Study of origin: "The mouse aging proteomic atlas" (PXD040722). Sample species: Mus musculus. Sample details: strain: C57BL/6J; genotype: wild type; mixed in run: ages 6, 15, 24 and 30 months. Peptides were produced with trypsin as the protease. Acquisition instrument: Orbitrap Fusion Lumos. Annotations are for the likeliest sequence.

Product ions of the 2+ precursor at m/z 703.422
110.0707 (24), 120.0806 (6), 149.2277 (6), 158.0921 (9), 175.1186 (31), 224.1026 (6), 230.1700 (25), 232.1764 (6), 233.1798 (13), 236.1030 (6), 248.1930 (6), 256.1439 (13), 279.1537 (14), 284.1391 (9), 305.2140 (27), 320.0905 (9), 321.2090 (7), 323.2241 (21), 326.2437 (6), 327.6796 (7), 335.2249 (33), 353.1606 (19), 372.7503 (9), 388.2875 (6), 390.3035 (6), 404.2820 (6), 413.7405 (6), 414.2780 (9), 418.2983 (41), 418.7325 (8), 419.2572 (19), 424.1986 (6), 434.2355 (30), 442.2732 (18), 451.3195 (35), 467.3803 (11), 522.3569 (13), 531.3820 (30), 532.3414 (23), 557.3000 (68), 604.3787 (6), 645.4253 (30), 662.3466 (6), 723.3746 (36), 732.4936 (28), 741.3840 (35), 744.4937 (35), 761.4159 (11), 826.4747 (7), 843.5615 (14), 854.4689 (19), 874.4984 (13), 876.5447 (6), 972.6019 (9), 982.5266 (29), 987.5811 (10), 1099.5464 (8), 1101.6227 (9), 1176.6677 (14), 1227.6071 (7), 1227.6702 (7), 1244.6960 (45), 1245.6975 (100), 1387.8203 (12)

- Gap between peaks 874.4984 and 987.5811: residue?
  Observed difference: 113.0827. Matching residue: leucine or isoleucine (L/I). Residue mass: 113.0841.

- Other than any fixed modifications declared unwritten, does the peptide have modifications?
  Yes, record a TMTpro tag on the N-terminus.

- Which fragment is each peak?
  y1-NH3 (158.0921), y1 (175.1186), whole tag (305.2140), int(LLV) (326.2437), b1 (419.2572), y4 (434.2355), b2 (532.3414), b3 (645.4253), y6 (662.3466), b4 (744.4937), y7 (761.4159), b5 (843.5615), y8 (874.4984), b6 (972.6019), y9 (987.5811)

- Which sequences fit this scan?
  [TMTpro]-NLLVVETSAR
Conf.: 0.99

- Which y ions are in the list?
  y1, y4, y6, y7, y8 and y9.

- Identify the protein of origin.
  Rho GTPase-activating protein 5 (Arhgap5, P97393), residues 221 to 230.

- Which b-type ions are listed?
  b1, b2, b3, b4, b5 and b6.